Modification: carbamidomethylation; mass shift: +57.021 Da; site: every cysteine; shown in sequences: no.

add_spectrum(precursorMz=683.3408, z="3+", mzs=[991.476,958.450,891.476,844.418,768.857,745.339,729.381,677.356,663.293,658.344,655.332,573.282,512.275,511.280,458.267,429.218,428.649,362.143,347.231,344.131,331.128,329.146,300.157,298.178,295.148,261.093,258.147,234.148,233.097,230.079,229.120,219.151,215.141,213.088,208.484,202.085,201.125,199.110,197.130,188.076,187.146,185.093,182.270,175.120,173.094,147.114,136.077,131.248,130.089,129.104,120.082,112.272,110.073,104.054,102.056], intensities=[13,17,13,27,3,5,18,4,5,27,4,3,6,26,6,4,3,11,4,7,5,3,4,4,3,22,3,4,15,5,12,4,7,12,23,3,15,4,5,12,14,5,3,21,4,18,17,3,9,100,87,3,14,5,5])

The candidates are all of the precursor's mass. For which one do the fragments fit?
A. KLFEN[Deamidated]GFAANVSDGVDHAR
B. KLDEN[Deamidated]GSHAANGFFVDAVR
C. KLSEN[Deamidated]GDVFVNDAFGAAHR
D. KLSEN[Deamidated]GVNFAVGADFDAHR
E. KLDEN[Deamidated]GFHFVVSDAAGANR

Candidate C: KLSEN[Deamidated]GDVFVNDAFGAAHR. A count of matched b and y ions gives 1 for A, 2 for B, 10 for C, 4 for D and 2 for E.

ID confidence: 0.99
Assigned peaks: imm. F at 120.082 | b_8 at 844.418 | y_6 at 658.344 | y_5 at 511.280 | y_1 at 175.120 | y_7 at 729.381 | y_9 at 958.450 | int LS at 201.125 | imm. H at 110.073 | b_9 at 991.476 | b_4 at 458.267 | y_5 isotope at 512.275 | b_7 at 745.339 | int ND at 230.079 | imm. E at 102.056 | int VND at 329.146 | int ND-CO at 202.085 | b_5 at 573.282 | y_2-NH3 at 295.148